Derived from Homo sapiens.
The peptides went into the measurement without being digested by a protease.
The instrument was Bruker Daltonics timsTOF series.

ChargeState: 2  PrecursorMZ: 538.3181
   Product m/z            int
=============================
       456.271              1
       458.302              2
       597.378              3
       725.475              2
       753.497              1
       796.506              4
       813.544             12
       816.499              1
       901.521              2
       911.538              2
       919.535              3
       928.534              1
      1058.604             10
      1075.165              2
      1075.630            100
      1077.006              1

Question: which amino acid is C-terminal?
It is arginine (R).

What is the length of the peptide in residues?
9 residues.

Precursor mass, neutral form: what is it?
1074.622 Da, obtained as 2 × (m/z − 1.00728).

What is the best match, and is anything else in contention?
FDAKRLIGR
Estimated confidence: 99%

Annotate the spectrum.
456.271 [y8-NH3(2+)], 458.302 [y4], 597.378 [y5-NH3], 725.475 [y6-NH3], 796.506 [y7-NH3], 813.544 [y7], 901.521 [b8], 911.538 [y8-NH3], 928.534 [y8], 1075.630 [precursor]